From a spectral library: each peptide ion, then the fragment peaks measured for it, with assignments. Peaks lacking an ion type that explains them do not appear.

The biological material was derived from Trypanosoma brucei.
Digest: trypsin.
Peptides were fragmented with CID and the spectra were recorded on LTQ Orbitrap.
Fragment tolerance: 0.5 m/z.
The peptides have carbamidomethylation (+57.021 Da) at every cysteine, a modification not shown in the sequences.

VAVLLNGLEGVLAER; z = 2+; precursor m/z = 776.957
375.36	337	y3
488.38	534	y4
610.58	135	b6
644.31	230	y6
692.09	200	y13²⁺
768.16	500	precursor-H2O²⁺
943.78	429	y9
1057.51	541	y10
1170.76	389	y11
1171.82	181	y11 isotope
1178.59	999	b12
1179.52	189	b12 isotope
Confidence: 99%

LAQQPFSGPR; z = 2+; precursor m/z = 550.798
174.99	85	y1
313.22	43	b3
329.27	73	y3
330.64	92	y6²⁺
416.34	84	y4
441.18	258	b4
449.94	255	y8-H2O²⁺
458.76	408	y8²⁺
494.48	89	y9²⁺
520.25	115	b5-H2O
542.09	319	precursor-H2O²⁺
660.46	999	y6
772.45	66	b7
788.65	387	y7
829.38	46	b8
916.68	77	y8
Confidence: 99%

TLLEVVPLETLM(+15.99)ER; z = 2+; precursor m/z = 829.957
451.36	26	y3
538.15	95	b5-H2O
556.18	109	b5
627.32	26	a6
637.41	107	b6-H2O
655.41	271	b6
794.53	56	y6
986.62	21	y8-H2O
1004.58	999	y8
1103.71	269	y9
1202.67	40	y10
1208.69	28	b11
1331.64	28	y11
Confidence: 99%

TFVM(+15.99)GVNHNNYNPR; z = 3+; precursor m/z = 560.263
221.10	87	a2
249.11	86	b2
457.94	25	y7²⁺
477.73	160	y12³⁺
514.92	55	y8²⁺
593.01	112	y10²⁺
647.30	22	b11²⁺
666.58	295	y11²⁺
716.15	999	y12²⁺
Confidence: 99%

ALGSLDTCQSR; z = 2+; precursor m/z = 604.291
329.20	52	b4
390.31	61	y3
414.36	44	a5
424.25	129	b5-H2O
503.36	188	y9-H2O²⁺
512.35	502	y9²⁺
539.45	49	b6-H2O
550.45	181	y4
557.29	182	b6
568.86	52	y10²⁺
595.45	999	precursor-H2O²⁺
651.46	290	y5
652.56	55	y5 isotope
658.34	30	b7
748.47	99	y6-H2O
766.46	709	y6
767.44	39	y6 isotope
879.54	317	y7
880.61	50	y7 isotope
946.52	62	b9
966.65	124	y8
1023.59	527	y9
1033.58	38	b10
Confidence: 99%